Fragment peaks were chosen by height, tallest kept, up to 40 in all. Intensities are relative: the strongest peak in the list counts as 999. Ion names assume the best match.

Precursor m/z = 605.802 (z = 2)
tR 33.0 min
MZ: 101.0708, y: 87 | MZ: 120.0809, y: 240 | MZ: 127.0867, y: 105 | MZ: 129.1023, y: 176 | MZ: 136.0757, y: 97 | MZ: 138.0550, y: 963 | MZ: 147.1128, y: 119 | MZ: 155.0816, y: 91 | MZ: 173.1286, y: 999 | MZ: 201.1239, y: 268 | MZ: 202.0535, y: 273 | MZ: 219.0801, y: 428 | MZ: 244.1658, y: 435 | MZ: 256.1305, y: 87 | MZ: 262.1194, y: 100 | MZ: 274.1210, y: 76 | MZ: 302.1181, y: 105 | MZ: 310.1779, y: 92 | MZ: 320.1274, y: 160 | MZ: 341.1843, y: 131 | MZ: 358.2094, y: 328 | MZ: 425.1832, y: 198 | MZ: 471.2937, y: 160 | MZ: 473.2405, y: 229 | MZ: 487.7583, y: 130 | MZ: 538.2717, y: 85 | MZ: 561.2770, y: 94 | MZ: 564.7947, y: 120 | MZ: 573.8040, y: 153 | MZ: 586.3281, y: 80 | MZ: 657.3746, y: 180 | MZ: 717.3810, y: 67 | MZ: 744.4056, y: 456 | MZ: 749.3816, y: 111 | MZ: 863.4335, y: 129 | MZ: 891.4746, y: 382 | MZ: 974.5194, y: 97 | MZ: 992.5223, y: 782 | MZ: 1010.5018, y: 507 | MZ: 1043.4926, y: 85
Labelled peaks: [(147.1128, "y1 +K"), (244.1658, "y2 +P"), (358.2094, "y3 +N"), (471.2937, "y4 +L"), (657.3746, "y5 +W"), (744.4056, "y6 +S"), (891.4746, "y7 +F"), (992.5223, "y8 +T"), (219.0801, "b2 +AM[Oxidation]"), (320.1274, "b3 +T"), (129.1023, "y1-H2O"), (341.1843, "y3-NH3"), (974.5194, "y8-H2O"), (487.7583, "y8-H2O²⁺"), (561.2770, "y9-H2O²⁺"), (155.0816, "b2-CH4SO"), (256.1305, "b3-CH4SO"), (302.1181, "b3-H2O"), (573.8040, "precursor-CH4SO²⁺"), (274.1210, "internal-SW"), (120.0809, "Imm-F")]
ID: AM[Oxidation]TFSWLNPK
Chance of being right: 99%
Modified residues: oxidation on M2
Molecular formula: C56H83N13O15S
Calculated monoisotopic mass: 1209.5852 Da
Bond coverage: 8 of 9

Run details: The study covers Cellulophaga lytica and Pseudosulfitobacter pseudonitzschiae. Recorded for this sample: material: cells from agar colonies; medium: RMAR agar (1.2% agar). The protease here was trypsin. Instrument and fragmentation method: Orbitrap Exploris 480, HCD.